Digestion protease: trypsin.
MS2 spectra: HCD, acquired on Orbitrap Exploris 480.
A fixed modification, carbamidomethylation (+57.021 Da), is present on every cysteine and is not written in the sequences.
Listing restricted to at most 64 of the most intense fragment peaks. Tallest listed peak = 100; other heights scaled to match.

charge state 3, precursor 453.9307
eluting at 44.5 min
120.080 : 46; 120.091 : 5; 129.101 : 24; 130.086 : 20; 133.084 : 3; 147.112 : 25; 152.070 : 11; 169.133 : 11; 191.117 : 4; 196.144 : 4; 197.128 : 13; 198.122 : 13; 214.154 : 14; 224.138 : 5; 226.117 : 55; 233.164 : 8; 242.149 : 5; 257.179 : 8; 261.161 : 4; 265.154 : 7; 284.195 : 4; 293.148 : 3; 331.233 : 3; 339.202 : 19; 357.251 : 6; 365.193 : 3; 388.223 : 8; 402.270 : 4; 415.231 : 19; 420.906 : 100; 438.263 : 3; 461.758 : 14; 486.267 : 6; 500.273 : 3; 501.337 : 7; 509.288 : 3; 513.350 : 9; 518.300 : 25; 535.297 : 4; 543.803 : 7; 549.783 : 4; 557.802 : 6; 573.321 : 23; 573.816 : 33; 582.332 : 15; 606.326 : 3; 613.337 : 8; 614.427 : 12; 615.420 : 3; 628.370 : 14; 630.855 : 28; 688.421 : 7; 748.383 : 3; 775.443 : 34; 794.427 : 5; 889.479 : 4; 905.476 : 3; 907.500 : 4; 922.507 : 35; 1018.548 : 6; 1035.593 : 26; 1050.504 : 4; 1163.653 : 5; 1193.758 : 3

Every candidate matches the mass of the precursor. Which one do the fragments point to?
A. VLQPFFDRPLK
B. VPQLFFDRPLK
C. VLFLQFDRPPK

B, peptide VPQLFFDRPLK.

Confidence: 0.99
Fragment assignments: 120.080 immonium F | 129.101 y1-H2O | 130.086 y1-NH3 | 147.112 y1 | 169.133 a2 | 197.128 b2 | 198.122 internal-PQ-CO | 214.154 internal-QL-CO | 226.117 internal-PQ | 233.164 internal-LF-CO | 242.149 internal-QL | 257.179 y4 2+ | 261.161 internal-LF | 339.202 internal-PQL | 357.251 y3 | 388.223 y6 2+ | 420.906 y10 3+ | 438.263 b4 | 461.758 y7 2+ | 486.267 internal-PQLF | 509.288 y8-H2O 2+ | 513.350 y4 | 518.300 y8 2+ | 573.321 y9-H2O 2+ | 573.816 y9-NH3 2+ | 582.332 y9 2+ | 628.370 y5 | 630.855 y10 2+ | 775.443 y6 | 905.476 y7-NH3 | 922.507 y7 | 1035.593 y8 | 1163.653 y9